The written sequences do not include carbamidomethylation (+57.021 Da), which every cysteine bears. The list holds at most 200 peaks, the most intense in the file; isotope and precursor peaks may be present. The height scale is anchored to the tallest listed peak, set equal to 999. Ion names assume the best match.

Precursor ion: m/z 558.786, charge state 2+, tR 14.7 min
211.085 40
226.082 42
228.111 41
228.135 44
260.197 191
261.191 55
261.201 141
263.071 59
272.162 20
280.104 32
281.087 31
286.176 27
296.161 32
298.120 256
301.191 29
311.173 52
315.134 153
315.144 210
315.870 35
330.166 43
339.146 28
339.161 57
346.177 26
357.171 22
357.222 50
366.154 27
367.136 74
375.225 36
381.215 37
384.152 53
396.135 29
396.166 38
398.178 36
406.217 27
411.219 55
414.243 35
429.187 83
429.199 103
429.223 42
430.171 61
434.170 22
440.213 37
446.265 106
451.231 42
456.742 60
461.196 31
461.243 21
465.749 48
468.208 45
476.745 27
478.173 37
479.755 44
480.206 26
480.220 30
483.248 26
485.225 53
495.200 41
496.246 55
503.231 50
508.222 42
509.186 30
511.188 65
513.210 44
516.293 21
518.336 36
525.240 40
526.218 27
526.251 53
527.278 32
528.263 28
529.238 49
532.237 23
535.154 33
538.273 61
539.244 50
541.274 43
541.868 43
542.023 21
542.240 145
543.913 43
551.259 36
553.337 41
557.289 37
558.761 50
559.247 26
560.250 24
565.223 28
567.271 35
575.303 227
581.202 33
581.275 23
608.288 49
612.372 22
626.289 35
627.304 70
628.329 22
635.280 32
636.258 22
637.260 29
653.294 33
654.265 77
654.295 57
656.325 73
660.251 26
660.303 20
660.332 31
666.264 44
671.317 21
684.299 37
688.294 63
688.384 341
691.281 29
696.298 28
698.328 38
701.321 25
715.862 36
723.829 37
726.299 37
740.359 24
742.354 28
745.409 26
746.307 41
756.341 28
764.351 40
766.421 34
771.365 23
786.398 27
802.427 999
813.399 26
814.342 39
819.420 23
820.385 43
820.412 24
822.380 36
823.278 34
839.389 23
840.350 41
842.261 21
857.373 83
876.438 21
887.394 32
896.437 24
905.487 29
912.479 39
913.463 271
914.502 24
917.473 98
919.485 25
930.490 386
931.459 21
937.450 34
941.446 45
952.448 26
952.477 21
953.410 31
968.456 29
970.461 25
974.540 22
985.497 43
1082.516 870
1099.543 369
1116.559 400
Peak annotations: {"260.197": "y2", "375.225": "y3", "446.265": "y4", "575.303": "y5", "688.384": "y6", "802.427": "y7", "930.490": "y8", "465.749": "y8²⁺", "315.144": "b2", "429.187": "b3", "671.317": "b5", "742.354": "b6", "857.373": "b7", "970.461": "b8", "912.479": "y8-H2O", "913.463": "y8-NH3", "456.742": "y8-H2O²⁺", "298.120": "b2-NH3", "525.240": "b4-NH3", "653.294": "b5-H2O", "654.295": "b5-NH3", "840.350": "b7-NH3", "952.448": "b8-H2O", "429.199": "int LEAD"}
Rank 1: WQNLEADIK [confident]
Molecular formula: C50H77N13O16 | Intensity explained: 35% | Bonds covered: 8 of 8 | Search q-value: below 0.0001 | Stretches of unproven order: none

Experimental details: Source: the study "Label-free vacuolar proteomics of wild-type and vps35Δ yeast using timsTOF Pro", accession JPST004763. Organism(s): Saccharomyces cerevisiae. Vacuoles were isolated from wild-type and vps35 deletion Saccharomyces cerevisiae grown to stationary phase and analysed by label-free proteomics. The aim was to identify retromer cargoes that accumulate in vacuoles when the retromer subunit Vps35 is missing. Conditions of this sample: strain: BY4741; material: isolated vacuoles; genotype: wild type; time: stationary phase. Enzyme: trypsin. For these measurements the instrument was timsTOF Pro.